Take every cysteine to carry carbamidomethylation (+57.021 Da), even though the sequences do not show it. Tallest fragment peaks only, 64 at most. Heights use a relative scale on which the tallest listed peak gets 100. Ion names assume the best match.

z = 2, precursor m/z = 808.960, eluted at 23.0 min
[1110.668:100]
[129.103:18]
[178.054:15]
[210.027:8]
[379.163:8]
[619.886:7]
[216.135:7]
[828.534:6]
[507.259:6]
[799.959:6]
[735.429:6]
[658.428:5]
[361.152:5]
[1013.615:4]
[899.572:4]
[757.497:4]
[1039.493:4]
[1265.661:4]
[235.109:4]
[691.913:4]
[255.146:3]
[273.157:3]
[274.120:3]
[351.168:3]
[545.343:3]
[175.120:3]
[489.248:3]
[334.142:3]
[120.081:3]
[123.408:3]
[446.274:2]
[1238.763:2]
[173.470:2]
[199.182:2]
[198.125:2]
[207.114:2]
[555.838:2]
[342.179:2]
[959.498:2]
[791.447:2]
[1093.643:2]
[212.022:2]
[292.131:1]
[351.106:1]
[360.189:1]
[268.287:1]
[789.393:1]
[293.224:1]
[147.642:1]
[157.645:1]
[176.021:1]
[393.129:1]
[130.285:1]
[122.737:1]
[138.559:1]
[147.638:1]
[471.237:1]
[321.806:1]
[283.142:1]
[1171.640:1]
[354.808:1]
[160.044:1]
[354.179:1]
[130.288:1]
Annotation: 120.081 (imm F), 175.120 (y1), 198.125 (int SK-18), 207.114 (a2), 216.135 (int SK), 235.109 (b2), 255.146 (int GSK-18), 273.157 (int GSK), 274.120 (b3-18), 283.142 (int PNA), 292.131 (b3), 351.168 (a4), 354.179 (int PNAA), 360.189 (int SGSK), 361.152 (b4-18), 379.163 (b4), 446.274 (y4), 489.248 (b5-18), 507.259 (b5), 545.343 (y5), 555.838 (y11^2), 619.886 (y12^2), 658.428 (y6), 691.913 (y14^2), 735.429 (y15^2), 757.497 (y7), 789.393 (b8), 799.959 (precursor-18^2), 828.534 (y8), 899.572 (y9), 959.498 (b10), 1013.615 (y10), 1093.643 (y11-17), 1110.668 (y11), 1238.763 (y12)
Peptide candidates: {"FSGSKPNAAVLVATVR": 0.99}
Mods: none | Theoretical neutral mass: 1615.9046 Da | Backbone bonds with an ion: 13 of 15 | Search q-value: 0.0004 | Neutral mass: 1615.905 Da

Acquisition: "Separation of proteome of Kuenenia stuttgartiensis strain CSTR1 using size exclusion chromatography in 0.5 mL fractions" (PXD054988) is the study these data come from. The material is from Candidatus Kuenenia stuttgartensis. Sample conditions: run type: fraction series; strain: CSTR1; material: cell extract; extract: size exclusion fraction F4 (0.5 mL); fraction: F4. The digestion used trypsin. Mass spectrometer Orbitrap Fusion, fragmentation HCD.